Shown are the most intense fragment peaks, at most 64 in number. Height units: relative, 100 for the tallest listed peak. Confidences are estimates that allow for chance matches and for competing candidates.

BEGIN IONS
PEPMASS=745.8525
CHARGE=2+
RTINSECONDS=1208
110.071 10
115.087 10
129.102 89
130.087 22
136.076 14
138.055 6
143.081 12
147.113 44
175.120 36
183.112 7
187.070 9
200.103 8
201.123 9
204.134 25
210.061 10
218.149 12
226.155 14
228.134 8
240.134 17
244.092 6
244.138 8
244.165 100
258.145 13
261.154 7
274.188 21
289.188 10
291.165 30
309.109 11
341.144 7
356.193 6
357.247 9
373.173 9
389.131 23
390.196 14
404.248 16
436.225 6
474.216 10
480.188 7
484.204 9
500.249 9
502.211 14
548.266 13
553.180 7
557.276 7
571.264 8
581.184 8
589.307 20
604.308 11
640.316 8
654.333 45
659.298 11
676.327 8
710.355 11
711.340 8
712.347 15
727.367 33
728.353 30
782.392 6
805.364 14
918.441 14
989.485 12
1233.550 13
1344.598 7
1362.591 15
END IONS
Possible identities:
1. KEDEALEQGTGGEK (0.99)
Monoisotopic mass: 1489.6896 Da
Error: +0.5 ppm
Intensity explained: 34%
Cleavages seen: 10 of 13
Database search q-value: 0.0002
From protein: Midasin (CELE_F55F10.1, L8E6W9)
Taxon: Caenorhabditis elegans
Precursor neutral mass: 1489.690 Da
Residues whose order the peaks leave open: G9-T10, G11-E13
Fragment matches: 129.102: y1-H2O, 130.087: y1-NH3, 147.113: y1, 240.134: b2-H2O, 244.092: internal-GGE, 258.145: b2, 373.173: b3, 390.196: y4, 474.216: y5-NH3, 484.204: b4-H2O, 502.211: b4, 548.266: y6, 659.298: y7-NH3, 676.327: y7, 805.364: y8, 918.441: y9, 989.485: y10, 1233.550: y12, 1344.598: b13, 1362.591: y13

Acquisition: The study's record names Caenorhabditis elegans and Homo sapiens. The enzyme used for digestion was trypsin. Instrument = Q Exactive HF; fragmentation = HCD.